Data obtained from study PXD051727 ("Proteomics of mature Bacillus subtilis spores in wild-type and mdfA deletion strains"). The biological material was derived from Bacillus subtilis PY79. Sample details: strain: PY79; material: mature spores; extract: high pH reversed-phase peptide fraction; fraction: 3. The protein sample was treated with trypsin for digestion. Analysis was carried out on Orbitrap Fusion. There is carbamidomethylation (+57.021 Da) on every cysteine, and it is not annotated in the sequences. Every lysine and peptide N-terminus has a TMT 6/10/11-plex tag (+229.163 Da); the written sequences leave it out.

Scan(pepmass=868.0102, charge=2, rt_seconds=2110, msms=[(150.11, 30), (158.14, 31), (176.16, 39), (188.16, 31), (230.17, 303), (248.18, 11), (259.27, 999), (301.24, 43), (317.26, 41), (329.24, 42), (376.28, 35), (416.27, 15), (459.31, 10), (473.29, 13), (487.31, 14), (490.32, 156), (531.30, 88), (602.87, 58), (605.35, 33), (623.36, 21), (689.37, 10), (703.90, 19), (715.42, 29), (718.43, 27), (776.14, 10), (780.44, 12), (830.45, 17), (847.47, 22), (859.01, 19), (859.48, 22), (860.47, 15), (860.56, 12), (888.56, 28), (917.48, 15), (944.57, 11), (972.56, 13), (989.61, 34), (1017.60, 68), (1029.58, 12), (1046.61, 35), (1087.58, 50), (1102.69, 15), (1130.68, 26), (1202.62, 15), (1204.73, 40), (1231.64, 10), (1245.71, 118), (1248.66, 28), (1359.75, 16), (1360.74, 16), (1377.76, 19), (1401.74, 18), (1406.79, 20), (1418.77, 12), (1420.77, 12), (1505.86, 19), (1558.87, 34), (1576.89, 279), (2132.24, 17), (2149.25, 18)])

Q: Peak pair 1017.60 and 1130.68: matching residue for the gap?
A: It works out to 113.08, which fits leucine or isoleucine (L/I) (residue mass 113.08).

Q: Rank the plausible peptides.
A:
- VSDKEIDNK (prob. 99%)

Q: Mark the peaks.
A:
230.17,whole tag
301.24,a1
329.24,b1
376.28,y1
416.27,b2
473.29,y2-NH3
490.32,y2
531.30,b3
602.87,y6++
605.35,y3
623.36,b7++
703.90,y8++
715.42,DKEI internal
718.43,y4
830.45,y5-NH3
847.47,y5
859.01,prec-H2O++
860.56,a4
888.56,b4
989.61,a5
1017.60,b5
1102.69,a6
1130.68,b6
1204.73,y6
1245.71,b7
1359.75,b8
1406.79,y8

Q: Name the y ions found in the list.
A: y1, y2, y3, y4, y5, y6 and y8.

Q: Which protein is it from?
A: Foldase protein PrsA (prsA, P24327), residues 69 to 77.

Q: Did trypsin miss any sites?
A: 1; cleavage was missed after K4.

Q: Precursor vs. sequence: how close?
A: Theory gives m/z 868.0139; the error is then -4.2 ppm.